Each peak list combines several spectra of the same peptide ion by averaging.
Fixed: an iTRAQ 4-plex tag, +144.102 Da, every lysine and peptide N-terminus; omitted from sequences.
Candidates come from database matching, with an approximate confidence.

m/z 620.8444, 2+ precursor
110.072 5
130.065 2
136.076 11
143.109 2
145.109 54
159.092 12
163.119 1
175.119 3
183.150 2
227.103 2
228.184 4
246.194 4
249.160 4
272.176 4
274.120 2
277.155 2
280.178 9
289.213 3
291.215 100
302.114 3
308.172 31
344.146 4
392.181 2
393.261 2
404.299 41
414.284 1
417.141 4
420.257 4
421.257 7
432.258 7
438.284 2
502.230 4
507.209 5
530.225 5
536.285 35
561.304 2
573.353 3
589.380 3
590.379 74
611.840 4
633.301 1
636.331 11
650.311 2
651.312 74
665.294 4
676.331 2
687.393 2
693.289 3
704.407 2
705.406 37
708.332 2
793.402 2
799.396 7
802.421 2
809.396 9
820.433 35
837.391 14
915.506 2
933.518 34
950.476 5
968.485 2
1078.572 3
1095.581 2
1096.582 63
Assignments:
136.076 → Imm-Y
145.109 → whole tag
159.092 → Imm-W
274.120 → int DW-CO
280.178 → a(1)
291.215 → y(1)
302.114 → int DW
308.172 → b(1)
344.146 → int IDD
393.261 → a(2)
404.299 → y(2)
417.141 → int DDW
421.257 → b(2)
530.225 → int IDDW
536.285 → b(3)
573.353 → y(3)-NH3
590.379 → y(3)
611.840 → p-H2O^2
633.301 → b(4)-H2O
651.312 → b(4)
687.393 → y(4)-H2O
705.406 → y(4)
802.421 → y(5)-H2O
809.396 → a(5)
820.433 → y(5)
837.391 → b(5)
915.506 → y(6)-H2O
933.518 → y(6)
950.476 → b(6)
Candidate sequences:
  YIDDWIK, probability 0.99
PTMs: only the fixed ones
Formula: C54[13C]6H89N11[15N]2O15
Order not shown by the fragments: none

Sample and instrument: The material is from Plasmodium falciparum. The technique used to fragment the peptides was HCD.